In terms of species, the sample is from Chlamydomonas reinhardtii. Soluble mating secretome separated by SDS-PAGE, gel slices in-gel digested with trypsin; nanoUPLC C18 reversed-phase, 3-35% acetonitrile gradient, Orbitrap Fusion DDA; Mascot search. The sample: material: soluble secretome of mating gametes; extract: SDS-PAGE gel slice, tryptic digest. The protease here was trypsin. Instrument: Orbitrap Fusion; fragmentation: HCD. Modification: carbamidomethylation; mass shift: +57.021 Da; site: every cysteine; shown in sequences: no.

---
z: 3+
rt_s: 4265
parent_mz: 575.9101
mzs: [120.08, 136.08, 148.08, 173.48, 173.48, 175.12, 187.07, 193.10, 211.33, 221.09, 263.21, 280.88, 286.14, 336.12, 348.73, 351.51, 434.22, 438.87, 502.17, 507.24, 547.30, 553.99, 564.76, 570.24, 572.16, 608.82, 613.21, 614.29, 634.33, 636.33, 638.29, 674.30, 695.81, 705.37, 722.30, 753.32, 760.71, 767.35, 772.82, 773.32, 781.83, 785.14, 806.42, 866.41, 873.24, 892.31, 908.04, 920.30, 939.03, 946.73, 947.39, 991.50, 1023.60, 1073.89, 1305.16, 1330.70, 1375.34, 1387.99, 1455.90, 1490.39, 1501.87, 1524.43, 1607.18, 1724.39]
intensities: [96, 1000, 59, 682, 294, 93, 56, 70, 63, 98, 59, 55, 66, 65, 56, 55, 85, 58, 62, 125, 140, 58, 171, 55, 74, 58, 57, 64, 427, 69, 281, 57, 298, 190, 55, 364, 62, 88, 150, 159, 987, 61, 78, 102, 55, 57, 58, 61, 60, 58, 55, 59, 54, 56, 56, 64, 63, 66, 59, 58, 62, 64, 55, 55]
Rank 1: YGDDFDGQTASLCVR with a sodium ion in place of a proton (+21.982 Da); the site is not settled
Certainty: probable, 90%
Peak assignments:
y1 175.12
y3 434.22
y4 547.30
y5 634.33
y6 705.37
y7 806.42
y9 991.50
y10(2+) 564.76
y11(2+) 638.29
y12(2+) 695.81
y13(2+) 753.32
y14(2+) 781.83
b2 221.09
b3 336.12
b8 920.30
y14-H2O(2+) 772.82
y14-NH3(2+) 773.32
a2 193.10
a8 892.31
p-NH3(3+) 570.24
imm(F) 120.08
imm(Y) 136.08